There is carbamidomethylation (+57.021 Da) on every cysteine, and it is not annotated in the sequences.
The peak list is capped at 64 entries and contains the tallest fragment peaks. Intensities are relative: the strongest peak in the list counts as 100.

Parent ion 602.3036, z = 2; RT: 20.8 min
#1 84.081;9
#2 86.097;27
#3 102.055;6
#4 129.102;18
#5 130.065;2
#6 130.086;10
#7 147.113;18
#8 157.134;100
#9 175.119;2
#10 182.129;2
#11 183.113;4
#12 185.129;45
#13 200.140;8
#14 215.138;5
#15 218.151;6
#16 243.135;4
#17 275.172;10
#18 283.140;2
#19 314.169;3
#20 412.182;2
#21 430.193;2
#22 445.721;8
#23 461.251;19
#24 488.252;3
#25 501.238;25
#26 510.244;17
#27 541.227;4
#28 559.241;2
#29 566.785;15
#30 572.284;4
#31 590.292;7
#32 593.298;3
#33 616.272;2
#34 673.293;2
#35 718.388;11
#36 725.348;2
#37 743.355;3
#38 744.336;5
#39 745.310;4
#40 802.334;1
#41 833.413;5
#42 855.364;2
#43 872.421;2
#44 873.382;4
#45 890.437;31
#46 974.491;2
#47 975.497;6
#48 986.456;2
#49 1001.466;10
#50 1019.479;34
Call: ALEGDKEWGAK
Match probability: 99%
Next best: none in contention
Chemical formula: C53H82N14O18 | Theoretical neutral mass: 1202.5932 Da | Error: -0.4 ppm | Share of listed intensity explained: 90% | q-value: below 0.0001 | Protein match: Elongation factor Tu (tuf, Q0RRS3) | Residues: 180-190 | Observed mass: 1202.593 Da | Order not fixed by the main ion series: none
Ion assignments: 84.081 imm(K-NH3), 86.097 imm(L/I), 102.055 imm(E), 129.102 y_1-H2O, 130.086 y_1-NH3, 147.113 y_1, 157.134 a_2, 185.129 b_2, 200.140 y_2-H2O, 215.138 internal-LE-CO, 218.151 y_2, 243.135 internal-LE, 275.172 y_3, 314.169 b_3, 430.193 internal-EGDK, 445.721 y_8²⁺, 461.251 y_4, 501.238 y_9-H2O²⁺, 510.244 y_9²⁺, 566.785 y_10²⁺, 572.284 y_5-H2O, 590.292 y_5, 593.298 p-H2O²⁺, 718.388 y_6, 725.348 b_7-H2O, 743.355 b_7, 833.413 y_7, 872.421 y_8-H2O, 890.437 y_8, 986.456 b_9, 1001.466 y_9-H2O, 1019.479 y_9

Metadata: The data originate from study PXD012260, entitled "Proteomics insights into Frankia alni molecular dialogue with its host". Material from Frankia alni ACN14a was analysed. Sample conditions: strain: ACN14a. Enzyme used for proteolysis: trypsin. The experiment used Q Exactive as its mass spectrometer.